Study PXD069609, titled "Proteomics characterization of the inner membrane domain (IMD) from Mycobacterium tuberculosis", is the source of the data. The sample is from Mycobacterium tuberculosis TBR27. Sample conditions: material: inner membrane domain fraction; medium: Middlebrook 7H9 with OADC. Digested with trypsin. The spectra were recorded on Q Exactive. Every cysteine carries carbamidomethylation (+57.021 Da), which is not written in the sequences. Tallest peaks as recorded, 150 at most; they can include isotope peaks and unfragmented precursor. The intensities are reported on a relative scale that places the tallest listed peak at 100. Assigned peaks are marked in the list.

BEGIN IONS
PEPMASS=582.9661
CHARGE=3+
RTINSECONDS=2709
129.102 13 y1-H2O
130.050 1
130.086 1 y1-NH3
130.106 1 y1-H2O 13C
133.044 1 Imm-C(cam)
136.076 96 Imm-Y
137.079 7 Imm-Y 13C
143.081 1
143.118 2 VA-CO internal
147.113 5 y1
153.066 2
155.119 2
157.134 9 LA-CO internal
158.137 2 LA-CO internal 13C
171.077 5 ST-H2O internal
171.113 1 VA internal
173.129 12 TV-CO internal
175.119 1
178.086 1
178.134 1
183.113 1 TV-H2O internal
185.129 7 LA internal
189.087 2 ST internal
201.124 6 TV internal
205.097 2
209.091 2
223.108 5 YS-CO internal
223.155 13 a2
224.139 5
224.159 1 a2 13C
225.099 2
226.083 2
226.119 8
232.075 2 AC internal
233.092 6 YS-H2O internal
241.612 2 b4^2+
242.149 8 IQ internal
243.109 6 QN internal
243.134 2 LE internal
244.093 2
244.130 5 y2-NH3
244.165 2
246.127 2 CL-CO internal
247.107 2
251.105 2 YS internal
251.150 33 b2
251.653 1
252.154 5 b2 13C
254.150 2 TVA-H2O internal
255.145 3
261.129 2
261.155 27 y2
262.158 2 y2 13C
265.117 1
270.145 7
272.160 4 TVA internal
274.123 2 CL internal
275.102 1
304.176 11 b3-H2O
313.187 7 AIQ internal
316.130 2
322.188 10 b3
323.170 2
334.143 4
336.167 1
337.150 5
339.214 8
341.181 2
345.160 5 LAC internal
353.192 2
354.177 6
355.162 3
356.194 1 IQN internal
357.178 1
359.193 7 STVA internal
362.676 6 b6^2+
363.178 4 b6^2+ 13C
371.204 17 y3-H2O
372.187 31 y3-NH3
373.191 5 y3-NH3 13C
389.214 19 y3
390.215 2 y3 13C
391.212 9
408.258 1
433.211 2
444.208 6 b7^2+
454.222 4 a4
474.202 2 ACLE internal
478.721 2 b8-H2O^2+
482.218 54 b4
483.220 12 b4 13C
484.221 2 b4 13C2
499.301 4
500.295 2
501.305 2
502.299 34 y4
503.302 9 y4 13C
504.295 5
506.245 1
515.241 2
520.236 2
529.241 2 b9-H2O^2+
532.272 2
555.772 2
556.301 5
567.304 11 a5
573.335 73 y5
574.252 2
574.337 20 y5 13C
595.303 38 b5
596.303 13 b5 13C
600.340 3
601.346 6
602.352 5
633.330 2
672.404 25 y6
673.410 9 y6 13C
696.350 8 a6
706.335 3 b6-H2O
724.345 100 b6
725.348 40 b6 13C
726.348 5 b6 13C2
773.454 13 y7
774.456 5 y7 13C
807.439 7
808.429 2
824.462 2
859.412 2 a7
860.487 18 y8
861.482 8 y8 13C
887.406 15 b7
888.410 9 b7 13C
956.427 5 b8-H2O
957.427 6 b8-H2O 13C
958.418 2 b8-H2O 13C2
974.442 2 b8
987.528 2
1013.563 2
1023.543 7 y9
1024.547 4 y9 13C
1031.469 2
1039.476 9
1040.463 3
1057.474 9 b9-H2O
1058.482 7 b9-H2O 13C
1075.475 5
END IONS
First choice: HLACLEYSTVAIQNK - high, 99%
PTMs: only the fixed ones; Formula: C76H123N21O24S; Theoretical neutral mass: 1745.8771 Da; Precursor mass error: -0.3 ppm; Bond coverage: 13 of 14; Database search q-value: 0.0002; Protein: Galactofuranosyltransferase GlfT2 (glfT2, O53585); Species: Mycobacterium tuberculosis; Neutral mass: 1745.876 Da; Order not shown by the fragments: H1-L2